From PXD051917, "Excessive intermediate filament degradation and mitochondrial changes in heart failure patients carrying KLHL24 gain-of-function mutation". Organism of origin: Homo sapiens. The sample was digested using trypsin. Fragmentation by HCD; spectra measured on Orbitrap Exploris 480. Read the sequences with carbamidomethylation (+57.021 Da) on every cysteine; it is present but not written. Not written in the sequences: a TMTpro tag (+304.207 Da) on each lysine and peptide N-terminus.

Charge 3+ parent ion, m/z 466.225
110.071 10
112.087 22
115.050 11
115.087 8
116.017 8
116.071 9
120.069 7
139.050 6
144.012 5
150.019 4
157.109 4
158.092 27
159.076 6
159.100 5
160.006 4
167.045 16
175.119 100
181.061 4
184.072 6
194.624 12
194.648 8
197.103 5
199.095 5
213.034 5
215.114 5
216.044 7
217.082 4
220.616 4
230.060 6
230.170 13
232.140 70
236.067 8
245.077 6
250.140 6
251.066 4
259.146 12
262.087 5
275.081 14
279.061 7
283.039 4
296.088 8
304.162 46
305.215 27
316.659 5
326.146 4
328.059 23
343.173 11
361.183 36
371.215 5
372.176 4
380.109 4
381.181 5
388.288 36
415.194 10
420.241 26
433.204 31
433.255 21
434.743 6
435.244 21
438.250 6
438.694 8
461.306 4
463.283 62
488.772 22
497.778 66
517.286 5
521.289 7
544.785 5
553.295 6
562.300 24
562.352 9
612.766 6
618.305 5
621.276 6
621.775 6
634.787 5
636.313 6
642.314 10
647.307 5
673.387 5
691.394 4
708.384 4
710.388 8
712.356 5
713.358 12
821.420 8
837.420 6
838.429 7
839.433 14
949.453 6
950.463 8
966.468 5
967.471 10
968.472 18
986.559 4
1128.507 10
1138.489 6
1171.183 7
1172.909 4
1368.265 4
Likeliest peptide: TDDEDEGRR
P(correct): 0.98
PTMs: only the fixed ones | Formula: C48[13C]7H90N16[15N]2O24 | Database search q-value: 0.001 | Precursor neutral mass: 1395.653 Da | Order taken from the database: T1-D2, G7-R8
Peak labels:
- 175.119: y1
- 305.215: cleaved tag
- 158.092: y1-NH3
- 112.087: R-NH3 immonium
- 259.146: y4(2+)
- 194.624: y3(2+)
- 438.694: y7(2+)
- 521.289: b2
- 636.313: b3
- 250.140: y4-H2O(2+)
- 618.305: b3-H2O
- 517.286: y4
- 381.181: y6(2+)
- 316.659: y5(2+)
- 371.215: y3-NH3
- 372.176: y6-H2O(2+)
- 157.109: y1-H2O